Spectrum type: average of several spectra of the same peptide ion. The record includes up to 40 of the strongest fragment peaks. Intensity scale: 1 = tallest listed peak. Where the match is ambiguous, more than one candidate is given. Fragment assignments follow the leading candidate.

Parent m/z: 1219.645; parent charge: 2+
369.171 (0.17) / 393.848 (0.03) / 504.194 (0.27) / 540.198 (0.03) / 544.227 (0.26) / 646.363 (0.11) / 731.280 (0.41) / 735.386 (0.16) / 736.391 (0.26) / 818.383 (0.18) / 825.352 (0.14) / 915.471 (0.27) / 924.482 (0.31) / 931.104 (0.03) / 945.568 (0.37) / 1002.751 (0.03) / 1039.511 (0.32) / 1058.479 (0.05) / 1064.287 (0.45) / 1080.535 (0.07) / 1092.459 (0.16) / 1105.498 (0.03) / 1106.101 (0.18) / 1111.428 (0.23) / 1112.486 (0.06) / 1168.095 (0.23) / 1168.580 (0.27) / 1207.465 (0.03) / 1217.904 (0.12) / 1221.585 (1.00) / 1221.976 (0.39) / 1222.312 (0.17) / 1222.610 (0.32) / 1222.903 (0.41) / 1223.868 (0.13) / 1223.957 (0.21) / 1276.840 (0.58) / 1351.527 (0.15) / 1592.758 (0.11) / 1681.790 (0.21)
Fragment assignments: 945.568 y(9) | 1039.511 b(19)(2+) | 924.482 y(17)-18(2+) | 369.171 b(3) | 825.352 b(7) | 1592.758 b(14) | 646.363 y(6)
Rank 1: RPDGFHDLASLFHVISLGDTIK, possible

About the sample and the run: The sample was taken from Zea mays. The data were collected using CID fragmentation.